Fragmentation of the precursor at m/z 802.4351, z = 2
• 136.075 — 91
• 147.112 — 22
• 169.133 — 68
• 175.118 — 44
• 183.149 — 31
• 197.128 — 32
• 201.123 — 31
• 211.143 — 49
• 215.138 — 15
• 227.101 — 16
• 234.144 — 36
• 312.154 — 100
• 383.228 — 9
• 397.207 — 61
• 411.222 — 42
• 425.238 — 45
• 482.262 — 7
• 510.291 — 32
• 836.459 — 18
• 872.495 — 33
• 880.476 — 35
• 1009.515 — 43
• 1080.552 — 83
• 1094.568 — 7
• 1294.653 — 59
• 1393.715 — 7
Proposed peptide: IPVDVAEGDVVIYSK
Match probability: 99%
Could also be: none
Calculated monoisotopic mass: 1602.8505 Da; Error: +3.2 ppm; Explained intensity: 84%; Neutral mass: 1602.856 Da; Residues whose order the peaks leave open: I1-P2, G8-V11
Fragment matches: {"immonium Y": 136.075, "y1": 147.112, "PV-CO internal": 169.133, "a2": 183.149, "PV internal": 197.128, "b2": 211.143, "y2": 234.144, "PVD internal": 312.154, "y3": 397.207, "PVDV internal": 411.222, "b4": 425.238, "PVDVA internal": 482.262, "y4": 510.291, "y8": 880.476, "y9": 1009.515, "y10": 1080.552, "b11": 1094.568, "y12": 1294.653, "y13": 1393.715}

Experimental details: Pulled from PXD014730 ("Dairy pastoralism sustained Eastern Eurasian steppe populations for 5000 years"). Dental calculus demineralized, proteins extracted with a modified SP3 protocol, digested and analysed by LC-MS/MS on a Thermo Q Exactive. Proteins were proteolysed with trypsin. Recorded on Q Exactive.